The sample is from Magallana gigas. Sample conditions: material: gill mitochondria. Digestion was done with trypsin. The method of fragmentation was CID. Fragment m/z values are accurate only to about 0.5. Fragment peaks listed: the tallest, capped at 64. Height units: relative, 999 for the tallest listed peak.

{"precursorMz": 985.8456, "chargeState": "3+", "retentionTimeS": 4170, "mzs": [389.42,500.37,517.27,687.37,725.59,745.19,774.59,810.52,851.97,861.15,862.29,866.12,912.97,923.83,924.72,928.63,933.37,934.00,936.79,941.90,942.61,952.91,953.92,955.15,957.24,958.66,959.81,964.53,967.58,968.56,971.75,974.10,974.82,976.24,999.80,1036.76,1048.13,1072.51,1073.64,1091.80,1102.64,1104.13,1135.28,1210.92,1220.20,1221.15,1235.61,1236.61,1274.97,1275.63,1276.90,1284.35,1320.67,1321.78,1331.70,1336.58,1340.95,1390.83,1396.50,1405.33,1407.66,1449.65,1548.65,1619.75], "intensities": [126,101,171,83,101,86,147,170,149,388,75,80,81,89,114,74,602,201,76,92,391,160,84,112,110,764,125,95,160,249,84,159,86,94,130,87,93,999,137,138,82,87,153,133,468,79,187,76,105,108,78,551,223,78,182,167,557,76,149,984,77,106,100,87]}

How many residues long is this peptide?
27 residues long.

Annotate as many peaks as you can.
517.27: y4 | 687.37: y6 +GL | 958.66: y9 +PSS | 1072.51: y10 +N | 1235.61: y11 +Y | 1336.58: y12 +T | 1407.66: y13 +A | 1320.67: b12 | 1449.65: b13 +E | 725.59: b13²⁺ | 1548.65: b14 +V | 1619.75: b15 +A | 810.52: b15²⁺ | 861.15: b16²⁺ +T | 942.61: b17²⁺ +Y | 999.80: b18²⁺ +N | 1048.13: b19²⁺ +P | 1091.80: b20²⁺ +S | 1135.28: b21²⁺ +S | 1220.20: b23²⁺ +GL | 1284.35: b24²⁺ +Q | 1340.95: b25²⁺ +L | 1405.33: b26²⁺ +E | 866.12: y16-H2O²⁺ | 974.10: y18-H2O²⁺ | 1102.64: b10-H2O | 851.97: b16-H2O²⁺ | 933.37: b17-H2O²⁺ | 1331.70: b25-H2O²⁺ | 1275.63: b24-NH3²⁺ or b24-H2O²⁺ | 959.81: y9 iso1 | 1073.64: y10 iso1 | 1236.61: y11 iso1 | 1321.78: b12 iso1

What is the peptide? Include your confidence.
ILLYDASKSESIEVATYNPSSGLQLEK
Conf.: 0.99

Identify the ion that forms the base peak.
m/z 1072.51: y10, the last 10 residues (NPSSGLQLEK), charge 1+.

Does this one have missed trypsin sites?
The chain stayed uncut after K8, which makes 1.